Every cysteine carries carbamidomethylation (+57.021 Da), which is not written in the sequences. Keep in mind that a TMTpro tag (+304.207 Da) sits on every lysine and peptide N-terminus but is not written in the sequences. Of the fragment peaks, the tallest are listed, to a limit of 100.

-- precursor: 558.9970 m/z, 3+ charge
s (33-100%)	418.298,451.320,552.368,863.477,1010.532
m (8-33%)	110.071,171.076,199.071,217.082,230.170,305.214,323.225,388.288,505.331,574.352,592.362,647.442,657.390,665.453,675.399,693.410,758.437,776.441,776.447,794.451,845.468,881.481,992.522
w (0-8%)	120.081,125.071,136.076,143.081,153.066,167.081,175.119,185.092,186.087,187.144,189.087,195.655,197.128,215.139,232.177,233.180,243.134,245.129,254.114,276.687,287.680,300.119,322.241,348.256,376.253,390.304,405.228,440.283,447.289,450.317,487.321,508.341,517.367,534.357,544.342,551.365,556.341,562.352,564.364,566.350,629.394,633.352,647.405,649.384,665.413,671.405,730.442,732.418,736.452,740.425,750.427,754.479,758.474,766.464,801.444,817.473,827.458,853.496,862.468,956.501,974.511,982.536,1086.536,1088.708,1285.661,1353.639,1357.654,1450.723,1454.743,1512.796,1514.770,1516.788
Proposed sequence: ISSTTSELTK
Confidence in the match: secure, 99%
Error: -0.3 ppm | Explained intensity: 65% | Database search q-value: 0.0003 | Neutral mass: 1673.969 Da | Residues whose order the peaks leave open: none
Labelled peaks: y1 at 451.320, y2 at 552.368, y2++ at 276.687, y3 at 665.453, b1 at 418.298, b2 at 505.331, b3 at 592.362, b4 at 693.410, b5 at 794.451, b6 at 881.481, b7 at 1010.532, y2-H2O at 534.357, y3-H2O at 647.442, b2-H2O at 487.321, b3-H2O at 574.352, b4-H2O at 675.399, b5-H2O at 776.447, b6-H2O at 863.477, b7-H2O at 992.522, a1 at 390.304, a3 at 564.364, a4 at 665.413, a5 at 766.464, a6 at 853.496, a7 at 982.536, internal-ST-H2O at 171.076, internal-LT-CO at 187.144, internal-ST at 189.087, internal-LT-H2O at 197.128, internal-SE-H2O at 199.071, internal-LT at 215.139, internal-SE at 217.082, internal-EL at 243.134, intact tag at 305.214

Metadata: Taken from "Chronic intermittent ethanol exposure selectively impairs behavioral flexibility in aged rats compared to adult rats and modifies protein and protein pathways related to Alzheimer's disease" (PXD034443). Organism of origin: Rattus norvegicus. Recorded for this sample: material: hippocampus; time: aged (70 weeks old at start); tmt mix: ethanol gavage and water gavage rats; fraction: 17. Proteins were proteolysed with trypsin. The peptides were measured on Q Exactive HF.